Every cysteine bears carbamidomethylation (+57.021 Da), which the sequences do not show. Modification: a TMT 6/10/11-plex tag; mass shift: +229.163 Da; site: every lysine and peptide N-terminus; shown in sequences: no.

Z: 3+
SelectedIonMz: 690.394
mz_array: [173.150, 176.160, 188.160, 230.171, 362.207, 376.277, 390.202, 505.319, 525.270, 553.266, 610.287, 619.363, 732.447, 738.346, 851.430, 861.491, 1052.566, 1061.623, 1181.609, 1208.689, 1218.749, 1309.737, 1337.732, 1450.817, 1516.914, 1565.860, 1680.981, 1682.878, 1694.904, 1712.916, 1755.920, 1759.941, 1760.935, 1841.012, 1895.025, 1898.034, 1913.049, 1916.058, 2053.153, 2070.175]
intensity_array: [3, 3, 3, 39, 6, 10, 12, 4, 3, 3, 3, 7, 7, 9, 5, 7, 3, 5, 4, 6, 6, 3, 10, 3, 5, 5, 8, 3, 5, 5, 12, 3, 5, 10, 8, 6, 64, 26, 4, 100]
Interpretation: CYGQIKELNEK 99%
Molecular formula: C83[13C]12H156N19[15N]3O26S
Calculated monoisotopic mass: 2068.1595 Da
Taxon: Homo sapiens
Neutral mass: 2068.160 Da
Order not fixed by the main ion series: none
Interpreted peaks: 376.28: y1 | 505.32: y2 | 619.36: y3 | 732.45: y4 | 861.49: y5 | 1218.75: y6 | 1516.91: y9 | 390.20: b1 | 553.27: b2 | 610.29: b3 | 738.35: b4 | 851.43: b5 | 1208.69: b6 | 1337.73: b7 | 1450.82: b8 | 362.21: a1 | 525.27: a2 | 1309.74: a7 | 230.17: cleaved tag

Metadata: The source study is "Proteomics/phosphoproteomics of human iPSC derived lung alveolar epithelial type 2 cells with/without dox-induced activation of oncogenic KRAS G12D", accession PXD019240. Species of origin: Homo sapiens. The sample: strain: iPSC line with NKX2-1 GFP and SFTPC tdTomato reporters; material: iPSC-derived alveolar epithelial type 2 cells; genotype: doxycycline-inducible KRAS G12D in AAVS1; extract: whole proteome; tmt mix: doxycycline vs vehicle. Digestion enzyme: trypsin. Instrument: Q Exactive HF-X. Multiply charged fragments may be listed at their singly charged m/z, since the data were charge-deconvoluted.